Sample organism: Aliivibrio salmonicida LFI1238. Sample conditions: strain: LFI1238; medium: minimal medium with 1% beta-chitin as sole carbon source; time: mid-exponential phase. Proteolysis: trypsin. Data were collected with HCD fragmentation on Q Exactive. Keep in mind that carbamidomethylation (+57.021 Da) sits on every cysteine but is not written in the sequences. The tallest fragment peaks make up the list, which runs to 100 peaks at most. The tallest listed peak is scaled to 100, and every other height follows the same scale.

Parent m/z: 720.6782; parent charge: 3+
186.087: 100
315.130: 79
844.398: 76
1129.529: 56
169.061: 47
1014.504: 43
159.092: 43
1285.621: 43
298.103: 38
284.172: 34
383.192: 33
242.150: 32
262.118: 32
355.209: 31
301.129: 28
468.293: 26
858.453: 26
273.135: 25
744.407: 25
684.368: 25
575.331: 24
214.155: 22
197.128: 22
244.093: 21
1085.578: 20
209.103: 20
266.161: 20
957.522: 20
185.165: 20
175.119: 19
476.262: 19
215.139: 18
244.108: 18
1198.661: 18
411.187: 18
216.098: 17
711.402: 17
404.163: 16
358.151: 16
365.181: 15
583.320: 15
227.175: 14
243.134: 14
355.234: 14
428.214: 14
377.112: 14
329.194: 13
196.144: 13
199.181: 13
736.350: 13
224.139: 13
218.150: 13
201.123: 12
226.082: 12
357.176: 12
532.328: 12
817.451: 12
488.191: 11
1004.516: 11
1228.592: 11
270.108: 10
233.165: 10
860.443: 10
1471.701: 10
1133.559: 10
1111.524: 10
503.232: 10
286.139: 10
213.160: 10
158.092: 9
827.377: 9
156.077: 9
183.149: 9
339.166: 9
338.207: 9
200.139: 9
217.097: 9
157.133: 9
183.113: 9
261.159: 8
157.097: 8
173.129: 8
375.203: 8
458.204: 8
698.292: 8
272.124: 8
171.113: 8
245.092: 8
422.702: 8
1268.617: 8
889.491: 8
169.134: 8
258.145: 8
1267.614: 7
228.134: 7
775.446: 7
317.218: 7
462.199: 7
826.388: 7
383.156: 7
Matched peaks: 284.172 = y2, 355.209 = y3, 468.293 = y4, 583.320 = y5, 684.368 = y6, 844.398 = y7, 422.702 = y7(2+), 1014.504 = y9, 1129.529 = y10, 1228.592 = y11, 1285.621 = y12, 1471.701 = y13, 736.350 = y13(2+), 186.087 = b2, 315.130 = b3, 428.214 = b4, 266.161 = y2-H2O, 826.388 = y7-H2O, 827.377 = y7-NH3, 1111.524 = y10-H2O, 1267.614 = y12-H2O, 169.061 = b2-NH3, 298.103 = b3-NH3, 411.187 = b4-NH3, 158.092 = a2, 157.097 = internal-GV, 171.113 = internal-GI, 209.103 = internal-AH, 215.139 = internal-EL-CO, 216.098 = internal-NE-CO, 226.082 = internal-NE-H2O, 233.165 = internal-LF-CO, 243.134 = internal-EL, 244.093 = internal-NE, 244.108 = internal-WG, 261.159 = internal-LF, 262.118 = internal-FN, 272.124 = internal-GVD, 273.135 = internal-NW-CO, 286.139 = internal-DGI, 301.129 = internal-NW, 339.166 = internal-NEL-H2O, 357.176 = internal-NEL, 358.151 = internal-NWG, 375.203 = internal-LFN, 377.112 = internal-CTD, 458.204 = internal-WGVD, 159.092 = W immonium, 1268.617 = y12-H2O iso1
Interpretation: ANELFNWGVDGICTDIAHK (99%)
Molecular formula: C95H142N26O30S
Monoisotopic mass: 2159.0106 Da
Explained intensity: 62%
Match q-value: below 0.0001
From protein: Glycerophosphoryl diester phosphodiesterase (VSAL_II0337, B6EQW1)
Location: 220-238
Organism: Aliivibrio salmonicida
Precursor neutral mass: 2159.013 Da
Another precursor seems to contribute: QLIQVNPDILMR (2+), giving 175.119 = y1, 242.150 = b2, 355.234 = b3, 532.328 = y4, 744.407 = y6, 858.453 = y7, 957.522 = y8, 1085.578 = y9, 1198.661 = y10